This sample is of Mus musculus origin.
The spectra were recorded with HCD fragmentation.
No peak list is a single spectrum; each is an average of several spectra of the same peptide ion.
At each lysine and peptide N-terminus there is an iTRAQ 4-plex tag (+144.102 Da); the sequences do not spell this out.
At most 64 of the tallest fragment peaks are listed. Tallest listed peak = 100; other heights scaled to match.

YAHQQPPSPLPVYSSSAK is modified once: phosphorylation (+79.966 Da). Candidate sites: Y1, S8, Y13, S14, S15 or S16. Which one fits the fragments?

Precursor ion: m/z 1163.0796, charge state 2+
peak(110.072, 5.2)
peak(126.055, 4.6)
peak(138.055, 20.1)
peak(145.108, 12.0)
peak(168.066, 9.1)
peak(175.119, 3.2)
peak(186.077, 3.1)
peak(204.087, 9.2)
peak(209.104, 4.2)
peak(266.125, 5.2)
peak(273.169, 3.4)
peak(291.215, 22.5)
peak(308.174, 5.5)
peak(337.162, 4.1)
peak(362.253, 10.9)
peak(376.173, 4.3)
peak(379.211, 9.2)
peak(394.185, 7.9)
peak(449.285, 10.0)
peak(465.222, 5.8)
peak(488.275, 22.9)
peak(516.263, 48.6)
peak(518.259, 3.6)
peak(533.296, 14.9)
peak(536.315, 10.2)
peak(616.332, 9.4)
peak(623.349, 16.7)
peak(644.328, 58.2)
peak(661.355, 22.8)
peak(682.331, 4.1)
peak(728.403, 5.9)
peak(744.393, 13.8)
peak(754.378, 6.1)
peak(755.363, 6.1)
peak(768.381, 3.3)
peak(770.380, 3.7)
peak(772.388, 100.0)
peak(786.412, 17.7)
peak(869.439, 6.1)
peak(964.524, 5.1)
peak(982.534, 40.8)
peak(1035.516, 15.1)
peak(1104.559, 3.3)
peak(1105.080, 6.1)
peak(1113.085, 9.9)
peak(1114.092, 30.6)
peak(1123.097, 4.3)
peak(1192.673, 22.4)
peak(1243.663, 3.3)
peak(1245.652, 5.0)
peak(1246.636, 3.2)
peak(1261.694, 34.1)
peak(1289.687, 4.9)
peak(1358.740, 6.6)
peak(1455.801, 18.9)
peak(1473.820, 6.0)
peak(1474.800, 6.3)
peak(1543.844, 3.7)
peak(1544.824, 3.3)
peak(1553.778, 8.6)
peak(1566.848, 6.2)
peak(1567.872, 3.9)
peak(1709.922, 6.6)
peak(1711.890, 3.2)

Assigned site S8: YAHQQPPS(ph)PLPVYSSSAK. The site that agrees with y6 at 786.412, y8 at 982.534 and y10 at 1192.673 is S8 and not Y13. S8, not S14, is consistent with y6 at 786.412, y8 at 982.534 and y10 at 1192.673. b2 at 379.211, b4 at 644.328 and b5 at 772.388: consistent with S8, not with Y1.

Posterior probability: 99%
Marked peaks:
ion	m/z
imm H	110.072
tag ion	145.108
AH internal	209.104
HQ internal	266.125
y1	291.215
b1	308.174
AHQ internal	337.162
y2	362.253
b2	379.211
HQQ internal	394.185
y3	449.285
AHQQ internal	465.222
a3	488.275
y4	536.315
a4	616.332
y5	623.349
b4	644.328
y13-98^2+	728.403
a5	744.393
b5-18	754.378
b5-17	755.363
b12^2+	770.380
b5	772.388
y6	786.412
b6	869.439
y8-18	964.524
y8	982.534
b8-98	1035.516
p-98^2+	1114.092
y10	1192.673
b10-98	1245.652
b10-98 M+1	1246.636
y11-98	1261.694
y12-98	1358.740
y13-98	1455.801
y13	1553.778